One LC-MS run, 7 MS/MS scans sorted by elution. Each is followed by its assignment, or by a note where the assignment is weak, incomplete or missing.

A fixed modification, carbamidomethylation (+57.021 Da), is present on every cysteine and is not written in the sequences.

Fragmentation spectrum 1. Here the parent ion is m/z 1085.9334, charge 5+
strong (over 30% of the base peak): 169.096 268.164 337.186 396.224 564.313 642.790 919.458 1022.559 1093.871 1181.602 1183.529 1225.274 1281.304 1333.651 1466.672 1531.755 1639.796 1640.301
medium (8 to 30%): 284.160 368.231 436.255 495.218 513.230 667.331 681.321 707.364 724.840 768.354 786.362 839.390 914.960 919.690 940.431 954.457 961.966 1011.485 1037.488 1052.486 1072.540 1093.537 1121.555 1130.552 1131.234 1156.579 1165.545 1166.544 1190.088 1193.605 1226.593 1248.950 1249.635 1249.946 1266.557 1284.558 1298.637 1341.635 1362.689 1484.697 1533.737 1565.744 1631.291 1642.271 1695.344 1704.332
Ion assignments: none made
Match: unassigned
Precursor neutral mass: 5424.631 Da

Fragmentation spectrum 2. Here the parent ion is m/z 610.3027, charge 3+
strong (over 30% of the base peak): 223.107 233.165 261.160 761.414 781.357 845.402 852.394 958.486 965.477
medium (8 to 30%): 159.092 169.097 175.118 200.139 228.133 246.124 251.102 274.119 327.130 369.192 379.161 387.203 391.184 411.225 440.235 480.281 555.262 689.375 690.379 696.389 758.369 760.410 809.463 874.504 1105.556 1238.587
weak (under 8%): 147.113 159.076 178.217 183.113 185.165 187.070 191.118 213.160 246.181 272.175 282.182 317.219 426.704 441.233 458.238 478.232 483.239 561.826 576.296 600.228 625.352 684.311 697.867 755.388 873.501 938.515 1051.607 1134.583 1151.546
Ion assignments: 175.12 = y(1)+, 440.24 = y(3)+, 555.26 = y(4)+, 684.31 = y(5)+, 781.36 = y(6)+, 391.18 = y(6)++, 852.39 = y(7)+, 426.70 = y(7)++, 965.48 = y(8)+, 483.24 = y(8)++, 1238.59 = y(10)+, 251.10 = b(2)+, 379.16 = b(3)+, 478.23 = b(4)+, 223.11 = a(2)+, 169.10 = internal-AP, 185.17 = internal-VI-CO, 200.14 = internal-QV-CO, 213.16 = internal-VI, 228.13 = internal-QV, 246.12 = internal-SW-CO, 274.12 = internal-SW, 282.18 = internal-LAP, 369.19 = internal-ISW-H2O, 387.20 = internal-ISW, 411.23 = internal-LAPE, 458.24 = internal-SWLA, 159.09 = Imm-W
Match: SYQVISWLAPEDHQR 0.99
PTMs: none
Protein match: UDP-glucuronosyltransferase 3A2 (UGT3A2, Q3SY77)
Position in protein: 73-87
Species: Homo sapiens
Precursor neutral mass: 1827.886 Da
Likely co-fragmented peptide: LFLSYDYAVK (2+), giving 147.11 = y(1)+, 246.18 = y(2)+, 261.16 = b(2)+, 317.22 = y(3)+, 480.28 = y(4)+, 758.37 = y(6)+, 845.40 = y(7)+, 958.49 = y(8)+, 1105.56 = y(9)+

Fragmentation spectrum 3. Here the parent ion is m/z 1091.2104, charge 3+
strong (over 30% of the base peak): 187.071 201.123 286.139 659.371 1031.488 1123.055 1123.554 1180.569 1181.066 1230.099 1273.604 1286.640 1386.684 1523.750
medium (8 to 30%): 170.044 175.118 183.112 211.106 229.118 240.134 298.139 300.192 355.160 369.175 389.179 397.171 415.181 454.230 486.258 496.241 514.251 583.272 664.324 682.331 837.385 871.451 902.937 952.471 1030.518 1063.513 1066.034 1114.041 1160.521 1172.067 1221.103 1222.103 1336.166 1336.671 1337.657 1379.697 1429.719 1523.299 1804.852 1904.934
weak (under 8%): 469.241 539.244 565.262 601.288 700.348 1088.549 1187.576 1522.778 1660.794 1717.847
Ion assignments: none made
Match: no peptide assigned
Precursor neutral mass: 3270.609 Da

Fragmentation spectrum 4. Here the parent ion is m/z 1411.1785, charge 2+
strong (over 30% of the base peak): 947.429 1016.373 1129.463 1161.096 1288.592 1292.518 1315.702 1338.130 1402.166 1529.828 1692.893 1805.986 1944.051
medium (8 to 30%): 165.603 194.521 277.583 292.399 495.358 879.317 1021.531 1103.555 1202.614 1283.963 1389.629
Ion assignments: 1805.99 = y(16)+, 879.32 = b(7)+, 1016.37 = b(8)+, 1402.17 = prec-H2O++
Match: (ac)-M(ox)EFNPSDHPRASTIFLSKSQTDVR 0.60
Precursor neutral mass: 2820.342 Da

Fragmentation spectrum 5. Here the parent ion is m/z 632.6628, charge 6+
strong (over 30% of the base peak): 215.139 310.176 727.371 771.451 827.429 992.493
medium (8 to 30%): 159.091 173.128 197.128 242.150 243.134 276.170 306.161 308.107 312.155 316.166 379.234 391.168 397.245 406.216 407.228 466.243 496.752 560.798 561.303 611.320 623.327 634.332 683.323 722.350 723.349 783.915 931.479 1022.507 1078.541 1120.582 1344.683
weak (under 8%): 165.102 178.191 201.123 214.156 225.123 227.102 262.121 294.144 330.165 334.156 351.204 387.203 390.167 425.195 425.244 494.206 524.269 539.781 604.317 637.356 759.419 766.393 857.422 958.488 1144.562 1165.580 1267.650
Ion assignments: none made
Match: unknown
Precursor neutral mass: 3789.933 Da

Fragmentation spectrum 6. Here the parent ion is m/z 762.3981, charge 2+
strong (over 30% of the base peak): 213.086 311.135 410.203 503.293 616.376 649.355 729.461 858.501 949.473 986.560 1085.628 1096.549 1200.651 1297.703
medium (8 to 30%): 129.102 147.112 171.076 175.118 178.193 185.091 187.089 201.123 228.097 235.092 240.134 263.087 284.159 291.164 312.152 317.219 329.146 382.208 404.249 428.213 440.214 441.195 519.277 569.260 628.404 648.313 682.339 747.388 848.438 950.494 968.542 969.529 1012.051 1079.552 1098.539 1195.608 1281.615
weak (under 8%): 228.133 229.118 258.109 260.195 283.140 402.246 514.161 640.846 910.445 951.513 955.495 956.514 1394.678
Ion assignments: none made
Match: unassigned
Precursor neutral mass: 1522.782 Da

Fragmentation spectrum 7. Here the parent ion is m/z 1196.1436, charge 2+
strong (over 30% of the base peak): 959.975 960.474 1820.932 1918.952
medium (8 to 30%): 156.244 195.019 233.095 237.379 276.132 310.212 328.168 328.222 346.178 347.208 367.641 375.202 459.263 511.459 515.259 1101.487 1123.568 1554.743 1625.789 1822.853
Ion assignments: none made
Match: not identified
Precursor neutral mass: 2390.273 Da

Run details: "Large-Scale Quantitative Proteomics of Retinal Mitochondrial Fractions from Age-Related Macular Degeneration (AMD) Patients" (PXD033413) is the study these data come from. Species: Homo sapiens. The sample was digested using trypsin. Run on Orbitrap Fusion Lumos.